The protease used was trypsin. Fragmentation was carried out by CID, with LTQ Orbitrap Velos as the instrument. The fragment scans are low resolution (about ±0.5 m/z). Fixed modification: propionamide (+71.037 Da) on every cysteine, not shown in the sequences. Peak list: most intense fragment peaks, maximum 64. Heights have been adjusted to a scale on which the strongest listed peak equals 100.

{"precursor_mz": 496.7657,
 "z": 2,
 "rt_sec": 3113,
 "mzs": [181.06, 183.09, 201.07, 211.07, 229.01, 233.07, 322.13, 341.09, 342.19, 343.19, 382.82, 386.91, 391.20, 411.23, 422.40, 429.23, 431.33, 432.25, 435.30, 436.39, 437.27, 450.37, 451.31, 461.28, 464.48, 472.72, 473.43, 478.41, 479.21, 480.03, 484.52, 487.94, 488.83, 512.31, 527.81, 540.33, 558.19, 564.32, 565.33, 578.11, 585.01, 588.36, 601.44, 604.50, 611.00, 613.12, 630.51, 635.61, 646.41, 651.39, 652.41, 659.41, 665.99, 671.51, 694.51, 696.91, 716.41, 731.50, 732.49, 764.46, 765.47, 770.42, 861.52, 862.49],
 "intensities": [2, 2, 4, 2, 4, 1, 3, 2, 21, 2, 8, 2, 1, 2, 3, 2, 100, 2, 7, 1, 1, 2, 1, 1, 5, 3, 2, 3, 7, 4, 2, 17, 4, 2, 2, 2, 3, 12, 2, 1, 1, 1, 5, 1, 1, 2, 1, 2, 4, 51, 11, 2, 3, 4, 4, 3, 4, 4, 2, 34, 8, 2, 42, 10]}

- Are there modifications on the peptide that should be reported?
  No reportable modification.

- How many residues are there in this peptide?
  8 amino acid residues.

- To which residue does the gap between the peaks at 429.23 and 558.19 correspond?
  Here the gap is 128.96, a match for glutamate (E) with its residue mass of 129.04.

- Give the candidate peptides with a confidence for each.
  MPISEIFR
Estimated confidence: 0.99

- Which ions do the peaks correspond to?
  201.07 a2, 211.07 b2-H2O, 229.01 b2, 322.13 y2, 342.19 b3, 382.82 y6++, 429.23 b4, 431.33 y7++, 435.30 y3, 436.39 y3 M+1, 487.94 p-H2O++, 558.19 b5, 564.32 y4, 565.33 y4 M+1, 651.39 y5, 652.41 y5 M+1, 671.51 b6, 764.46 y6, 765.47 y6 M+1, 861.52 y7, 862.49 y7 M+1

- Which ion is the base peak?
  At m/z 431.33 the ion is y7++, which denotes the last 7 residues (PISEIFR), charge 2+.

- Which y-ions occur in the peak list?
  y2, y3, y4, y5, y6 and y7.

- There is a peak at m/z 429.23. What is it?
  m/z 429.23 is due to b4, that is, the first 4 residues (MPIS), charge 1+.

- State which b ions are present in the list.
  b2, b3, b4, b5 and b6.